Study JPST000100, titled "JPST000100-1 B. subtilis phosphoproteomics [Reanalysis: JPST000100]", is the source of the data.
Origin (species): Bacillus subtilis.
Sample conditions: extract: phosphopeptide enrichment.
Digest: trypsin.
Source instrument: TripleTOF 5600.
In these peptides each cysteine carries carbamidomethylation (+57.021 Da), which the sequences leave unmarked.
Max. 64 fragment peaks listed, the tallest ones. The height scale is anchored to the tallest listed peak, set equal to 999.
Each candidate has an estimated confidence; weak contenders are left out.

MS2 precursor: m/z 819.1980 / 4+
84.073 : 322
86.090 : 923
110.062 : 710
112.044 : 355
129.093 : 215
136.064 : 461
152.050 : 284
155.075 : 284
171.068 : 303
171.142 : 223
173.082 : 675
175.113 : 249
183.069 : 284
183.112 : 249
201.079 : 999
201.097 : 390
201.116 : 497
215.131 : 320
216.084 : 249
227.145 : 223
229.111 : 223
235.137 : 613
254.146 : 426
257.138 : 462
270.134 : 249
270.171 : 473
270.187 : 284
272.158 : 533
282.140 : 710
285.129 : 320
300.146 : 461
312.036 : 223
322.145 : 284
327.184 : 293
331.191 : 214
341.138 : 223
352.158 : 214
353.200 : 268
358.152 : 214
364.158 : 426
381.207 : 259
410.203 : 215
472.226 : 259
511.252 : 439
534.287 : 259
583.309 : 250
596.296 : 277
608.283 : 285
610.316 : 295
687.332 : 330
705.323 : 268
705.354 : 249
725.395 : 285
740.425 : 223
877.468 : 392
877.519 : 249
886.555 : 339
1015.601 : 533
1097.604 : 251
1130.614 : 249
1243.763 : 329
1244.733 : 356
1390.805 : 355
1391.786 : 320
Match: EAVVTTSSLTGIVYVPEHFIDEIRNEVKK
Confidence in the match: 0.60
Neutral mass: 3272.763 Da
What each peak is: 272.158: a3+, 282.140: b3-H2O+, 381.207: b4-H2O+, 583.309: b6-H2O+, 877.468: y14++, 886.555: y7+, 1015.601: y8+, 1130.614: y9+